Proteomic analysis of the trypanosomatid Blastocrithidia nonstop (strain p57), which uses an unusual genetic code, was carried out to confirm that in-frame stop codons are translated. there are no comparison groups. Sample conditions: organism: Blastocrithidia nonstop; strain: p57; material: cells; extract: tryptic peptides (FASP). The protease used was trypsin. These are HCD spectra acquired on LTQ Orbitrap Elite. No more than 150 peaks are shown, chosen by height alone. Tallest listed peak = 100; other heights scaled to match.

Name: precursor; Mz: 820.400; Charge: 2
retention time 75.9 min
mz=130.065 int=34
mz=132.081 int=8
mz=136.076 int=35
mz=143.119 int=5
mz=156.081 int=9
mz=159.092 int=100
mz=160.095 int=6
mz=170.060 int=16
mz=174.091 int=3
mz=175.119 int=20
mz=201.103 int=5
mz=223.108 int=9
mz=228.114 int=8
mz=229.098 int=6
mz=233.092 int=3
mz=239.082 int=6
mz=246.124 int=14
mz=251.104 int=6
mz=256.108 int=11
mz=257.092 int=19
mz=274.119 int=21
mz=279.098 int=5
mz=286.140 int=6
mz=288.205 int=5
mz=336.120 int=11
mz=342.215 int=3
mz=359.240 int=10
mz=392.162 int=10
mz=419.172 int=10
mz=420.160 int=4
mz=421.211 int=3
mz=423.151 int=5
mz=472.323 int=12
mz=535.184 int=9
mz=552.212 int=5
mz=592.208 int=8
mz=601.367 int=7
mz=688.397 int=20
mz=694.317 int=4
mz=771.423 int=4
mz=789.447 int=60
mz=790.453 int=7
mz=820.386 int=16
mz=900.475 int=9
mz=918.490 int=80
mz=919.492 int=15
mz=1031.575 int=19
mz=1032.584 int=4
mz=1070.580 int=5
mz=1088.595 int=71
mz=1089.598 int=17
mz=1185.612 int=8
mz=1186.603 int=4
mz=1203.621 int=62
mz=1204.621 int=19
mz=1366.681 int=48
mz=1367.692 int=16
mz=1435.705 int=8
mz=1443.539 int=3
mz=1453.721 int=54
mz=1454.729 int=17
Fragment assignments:
- y1 +R, 175.119
- y2 +L, 288.205
- y3 +A, 359.240
- y4 +I, 472.323
- y5 +E, 601.367
- y6 +S, 688.397
- y7 +T, 789.447
- y8 +E, 918.490
- y9 +L, 1031.575
- y10 +G, 1088.595
- y11 +D, 1203.621
- y12 +Y, 1366.681
- y13 +S, 1453.721
- b2 +WS, 274.119
- b4 +YD, 552.212
- y3-NH3, 342.215
- y8-H2O, 900.475
- y10-H2O, 1070.580
- y11-H2O, 1185.612
- y13-H2O, 1435.705
- b2-H2O, 256.108
- b3-H2O, 419.172
- a2, 246.124
- SY-CO internal, 223.108
- SY-H2O internal, 233.092
- SY internal, 251.104
- YD internal, 279.098
- DGL internal, 286.140
- YDG internal, 336.120
- SYDG internal, 423.151
- imm. Y, 136.076
- imm. W, 159.092
- imm. W M+1, 160.095
- y7 M+1, 790.453
- y8 M+1, 919.492
- y9 M+1, 1032.584
- y10 M+1, 1089.598
- y11 M+1, 1204.621
- y12 M+1, 1367.692
- y13 M+1, 1454.729
Sequences that fit:
* WSYDGLETSEIALR: 99%
Modifications: none
Molecular formula: C73H110N18O25
Calculated mass: 1638.7890 Da
Bond coverage: 13 of 13
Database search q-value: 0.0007